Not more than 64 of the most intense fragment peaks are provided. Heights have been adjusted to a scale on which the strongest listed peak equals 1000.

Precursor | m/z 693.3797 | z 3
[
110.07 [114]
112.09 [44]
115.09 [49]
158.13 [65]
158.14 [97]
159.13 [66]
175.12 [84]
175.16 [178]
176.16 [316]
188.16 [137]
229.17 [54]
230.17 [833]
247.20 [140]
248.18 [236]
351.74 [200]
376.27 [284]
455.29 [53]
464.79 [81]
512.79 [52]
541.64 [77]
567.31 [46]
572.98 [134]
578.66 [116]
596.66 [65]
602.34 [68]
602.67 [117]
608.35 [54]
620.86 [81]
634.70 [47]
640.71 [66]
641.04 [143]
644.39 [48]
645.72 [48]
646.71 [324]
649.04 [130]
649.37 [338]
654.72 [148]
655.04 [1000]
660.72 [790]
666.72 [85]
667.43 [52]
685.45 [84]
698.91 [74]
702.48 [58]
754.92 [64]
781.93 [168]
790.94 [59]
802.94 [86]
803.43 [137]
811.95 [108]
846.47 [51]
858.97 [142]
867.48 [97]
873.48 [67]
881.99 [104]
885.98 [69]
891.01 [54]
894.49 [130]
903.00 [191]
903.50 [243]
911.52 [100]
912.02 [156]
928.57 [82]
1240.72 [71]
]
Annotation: R-NH3 immonium at 112.09; intact tag at 230.17; y4²⁺ at 351.74; y1 at 376.27; b2-H3PO4 at 455.29; y6²⁺ at 464.79; y9²⁺ at 620.86; parent-H3PO4³⁺ at 660.72; y4-NH3 at 685.45; y10²⁺ at 698.91; y4 at 702.48; y11-NH3²⁺ at 754.92; b12-H3PO4²⁺ at 802.94; y6 at 928.57; y9 at 1240.72
Peptide: [TMT6plex]-S[Phospho]RERPSQPEGLRK[TMT6plex]
Estimated confidence: secure, 98%
PTMs: a TMT 6/10/11-plex tag on the N-terminus, phosphorylation on S1 and a TMT 6/10/11-plex tag on K13; Theoretical neutral mass: 2077.1199 Da; Precursor mass error: -1.3 ppm; Intensity explained: 31%; Cleavages seen: 5 of 12; Protein match: Eukaryotic translation initiation factor 4 gamma 1 (EIF4G1, Q04637); Protein positions: 1194-1206; Order taken from the database: S1-E3, P5-Q7, P8-E9, G10-R12

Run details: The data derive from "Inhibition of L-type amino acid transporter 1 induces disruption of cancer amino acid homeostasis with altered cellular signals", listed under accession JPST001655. Species: Homo sapiens. Experimental condition: material: biliary tract cancer cells; strain: KKU-213; time: 30 min; extract: Fe(III)-IMAC phosphopeptide enrichment. The proteins underwent trypsin digestion. The data come from Q Exactive.